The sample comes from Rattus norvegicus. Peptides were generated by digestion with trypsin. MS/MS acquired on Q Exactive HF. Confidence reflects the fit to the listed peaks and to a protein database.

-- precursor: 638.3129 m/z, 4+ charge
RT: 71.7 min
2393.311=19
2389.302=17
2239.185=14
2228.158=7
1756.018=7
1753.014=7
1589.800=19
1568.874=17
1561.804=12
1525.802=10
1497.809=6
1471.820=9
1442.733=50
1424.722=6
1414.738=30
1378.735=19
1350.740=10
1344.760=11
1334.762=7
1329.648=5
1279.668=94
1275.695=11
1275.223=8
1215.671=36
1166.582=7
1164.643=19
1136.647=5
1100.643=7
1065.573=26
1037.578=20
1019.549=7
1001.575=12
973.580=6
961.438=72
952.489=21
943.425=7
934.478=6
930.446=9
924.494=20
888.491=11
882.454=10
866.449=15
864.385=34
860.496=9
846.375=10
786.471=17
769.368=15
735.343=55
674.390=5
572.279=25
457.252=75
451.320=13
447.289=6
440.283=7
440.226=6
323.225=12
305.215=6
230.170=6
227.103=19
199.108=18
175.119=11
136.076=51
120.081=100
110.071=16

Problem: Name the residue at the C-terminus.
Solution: Arginine, i.e. R.

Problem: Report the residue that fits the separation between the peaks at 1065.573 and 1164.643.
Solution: A residue mass of 99.068, that of valine (V), matches the observed gap of 99.070.

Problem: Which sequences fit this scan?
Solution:
  (+304.21)-IM(+15.99)YSHLVDYFPEYDGPQR [0.99]

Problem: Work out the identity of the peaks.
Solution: [(110.071, "imm(H)"), (120.081, "imm(F)"), (136.076, "imm(Y)"), (175.119, "y1"), (199.108, "int PE-CO"), (227.103, "int PE"), (305.215, "intact tag"), (440.226, "y4-NH3"), (457.252, "y4"), (572.279, "y5"), (735.343, "y6"), (846.375, "y7-H2O"), (864.385, "y7"), (888.491, "b5-CH4SO"), (924.494, "a5"), (934.478, "b5-H2O"), (943.425, "y8-H2O"), (952.489, "b5"), (961.438, "y8"), (1001.575, "b6-CH4SO"), (1037.578, "a6"), (1065.573, "b6"), (1100.643, "b7-CH4SO"), (1136.647, "a7"), (1164.643, "b7"), (1215.671, "b8-CH4SO"), (1279.668, "b8"), (1378.735, "b9-CH4SO"), (1414.738, "a9"), (1424.722, "b9-H2O"), (1442.733, "b9"), (1525.802, "b10-CH4SO"), (1561.804, "a10"), (1589.800, "b10")]